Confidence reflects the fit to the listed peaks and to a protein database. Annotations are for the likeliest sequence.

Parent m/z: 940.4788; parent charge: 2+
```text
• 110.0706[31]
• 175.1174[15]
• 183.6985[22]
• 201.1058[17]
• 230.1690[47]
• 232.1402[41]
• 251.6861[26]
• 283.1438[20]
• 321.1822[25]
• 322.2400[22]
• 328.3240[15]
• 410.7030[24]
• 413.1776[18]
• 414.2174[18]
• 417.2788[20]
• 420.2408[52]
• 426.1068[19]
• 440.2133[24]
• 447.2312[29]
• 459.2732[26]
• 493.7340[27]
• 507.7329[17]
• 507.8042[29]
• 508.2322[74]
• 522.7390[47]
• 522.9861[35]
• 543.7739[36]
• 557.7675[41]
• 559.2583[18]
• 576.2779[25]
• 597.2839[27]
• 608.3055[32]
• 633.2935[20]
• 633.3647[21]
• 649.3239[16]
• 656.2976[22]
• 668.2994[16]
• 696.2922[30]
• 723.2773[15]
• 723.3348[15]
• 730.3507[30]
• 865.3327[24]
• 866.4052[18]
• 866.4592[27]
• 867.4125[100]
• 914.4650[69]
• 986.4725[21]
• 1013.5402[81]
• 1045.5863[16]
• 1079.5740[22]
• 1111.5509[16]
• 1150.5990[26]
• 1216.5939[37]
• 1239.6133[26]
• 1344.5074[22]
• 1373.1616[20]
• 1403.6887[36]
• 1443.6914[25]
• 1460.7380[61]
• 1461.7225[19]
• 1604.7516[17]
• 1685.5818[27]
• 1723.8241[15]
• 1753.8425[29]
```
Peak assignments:
m/z 175.1174: y1 +R
m/z 232.1402: y2 +G
m/z 447.2312: y5 +GSA
m/z 576.2779: y6 +E
m/z 633.2935: y7 +G
m/z 730.3507: y8 +P
m/z 914.4650: y10 +LA
m/z 1013.5402: y11 +V
m/z 1403.6887: y14 +FQD
m/z 1460.7380: y15 +G
m/z 420.2408: b1 +[TMTpro]-D
m/z 867.4125: b5
m/z 1079.5740: b7 +VL
m/z 1150.5990: b8 +A
m/z 1111.5509: y12-NH3
m/z 1239.6133: y13-NH3
m/z 1443.6914: y15-NH3
Top hit: [TMTpro]-DGFQDVLAPGEGSAGR (prob. 99%)
Modifications: a TMTpro tag on the N-terminus
Chemical formula: C74[13C]7H127N21[15N]2O28
Theoretical neutral mass: 1878.9396 Da
Mass error: +1.8 ppm
Matched intensity: 36%
Bond coverage: 11 of 15
From protein: Patatin-like phospholipase domain-containing protein 6 (PNPLA6, Q8IY17)
Position in protein: 30-45
Observed mass: 1878.943 Da
Stretches of unproven order: F3-D5, G12-A14

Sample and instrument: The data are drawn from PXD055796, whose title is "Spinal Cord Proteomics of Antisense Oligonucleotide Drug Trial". The biological material was derived from Homo sapiens. Recorded for this sample: run type: fraction series; material: spinal cord tissue; extract: high-pH reversed-phase peptide fraction; fraction: 55. Peptides were produced with trypsin as the protease. Data were collected with HCD fragmentation on Orbitrap Astral.